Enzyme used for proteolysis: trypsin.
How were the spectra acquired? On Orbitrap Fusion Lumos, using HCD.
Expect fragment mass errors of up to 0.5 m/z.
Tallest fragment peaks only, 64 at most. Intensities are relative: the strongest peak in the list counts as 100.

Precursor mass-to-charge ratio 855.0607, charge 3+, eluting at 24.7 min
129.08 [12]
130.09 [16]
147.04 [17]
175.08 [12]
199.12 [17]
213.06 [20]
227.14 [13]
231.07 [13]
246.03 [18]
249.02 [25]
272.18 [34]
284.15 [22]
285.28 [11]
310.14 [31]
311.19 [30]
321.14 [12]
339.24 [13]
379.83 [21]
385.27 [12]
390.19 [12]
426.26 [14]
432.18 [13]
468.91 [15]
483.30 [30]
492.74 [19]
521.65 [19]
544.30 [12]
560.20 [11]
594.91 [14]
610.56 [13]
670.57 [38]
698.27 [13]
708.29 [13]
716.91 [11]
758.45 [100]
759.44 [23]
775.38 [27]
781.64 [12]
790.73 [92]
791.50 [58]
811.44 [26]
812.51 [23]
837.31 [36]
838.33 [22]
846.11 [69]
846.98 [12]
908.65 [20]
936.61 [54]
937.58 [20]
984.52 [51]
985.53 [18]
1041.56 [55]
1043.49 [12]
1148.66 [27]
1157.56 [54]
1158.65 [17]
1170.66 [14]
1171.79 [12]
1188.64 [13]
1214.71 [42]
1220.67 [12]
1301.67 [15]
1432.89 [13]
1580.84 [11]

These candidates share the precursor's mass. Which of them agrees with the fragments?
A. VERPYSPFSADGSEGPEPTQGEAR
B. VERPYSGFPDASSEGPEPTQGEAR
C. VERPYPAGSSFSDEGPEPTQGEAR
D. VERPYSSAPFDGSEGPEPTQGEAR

Answer: B (VERPYSGFPDASSEGPEPTQGEAR). Match counts for b and y ions: 13 for A, 18 for B, 14 for C and 14 for D.

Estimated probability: 99%
Peaks accounted for: y7 = 758.45, b15^2+ = 790.73, y10 = 1041.56, b8 = 936.61, y9 = 984.52, b10 = 1148.66, y7 isotope = 759.44, y7^2+ = 379.83, b8 isotope = 937.58, y9^2+ = 492.74, y9 isotope = 985.53, b8^2+ = 468.91, y11 = 1170.66, y14^2+ = 708.29, y4 = 432.18, b11^2+ = 610.56, y1 = 175.08, b3 = 385.27, y11 isotope = 1171.79, b15-H2O^2+ = 781.64, y5 = 560.20